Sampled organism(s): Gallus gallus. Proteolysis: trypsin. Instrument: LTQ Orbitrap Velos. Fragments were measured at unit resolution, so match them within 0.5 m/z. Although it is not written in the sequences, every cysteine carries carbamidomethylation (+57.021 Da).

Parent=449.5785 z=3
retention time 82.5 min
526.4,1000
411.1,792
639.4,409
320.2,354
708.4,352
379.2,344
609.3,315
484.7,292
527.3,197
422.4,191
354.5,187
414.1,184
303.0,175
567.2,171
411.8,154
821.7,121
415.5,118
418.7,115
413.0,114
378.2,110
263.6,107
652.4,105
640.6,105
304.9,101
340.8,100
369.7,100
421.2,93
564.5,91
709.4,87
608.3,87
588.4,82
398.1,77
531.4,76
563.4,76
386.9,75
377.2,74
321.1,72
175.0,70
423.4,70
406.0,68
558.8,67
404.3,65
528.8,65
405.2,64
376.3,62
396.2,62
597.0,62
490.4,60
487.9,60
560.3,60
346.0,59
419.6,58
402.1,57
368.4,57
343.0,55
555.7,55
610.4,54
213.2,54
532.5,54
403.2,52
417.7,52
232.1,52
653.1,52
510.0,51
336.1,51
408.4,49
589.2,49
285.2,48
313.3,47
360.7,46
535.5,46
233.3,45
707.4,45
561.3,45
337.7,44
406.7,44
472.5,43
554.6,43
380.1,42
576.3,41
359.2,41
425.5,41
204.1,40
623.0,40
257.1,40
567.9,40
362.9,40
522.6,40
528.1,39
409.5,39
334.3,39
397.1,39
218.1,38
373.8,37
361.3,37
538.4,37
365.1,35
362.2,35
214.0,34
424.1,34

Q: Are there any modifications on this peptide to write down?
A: No, nothing to report.

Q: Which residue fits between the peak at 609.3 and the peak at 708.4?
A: The observed gap, 99.1, agrees with the residue mass of valine (V), 99.1.

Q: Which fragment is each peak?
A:
320.2  y5 2+
369.7  y6 2+
379.2  y3
380.1  y3 iso1
411.1  b8 2+
484.7  b9 2+
526.4  y4
527.3  y4 iso1
538.4  b5
609.3  b6
610.4  b6 iso1
639.4  y5
640.6  y5 iso1
708.4  b7
709.4  b7 iso1

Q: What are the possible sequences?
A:
1. HIATDAVLFFGR: 99%

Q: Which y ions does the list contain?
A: y3, y4, y5 and y6.

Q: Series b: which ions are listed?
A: b5, b6, b7, b8 and b9.

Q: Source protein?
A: OVA (OVA, A0A2H4Y7U4), residues 371 to 382.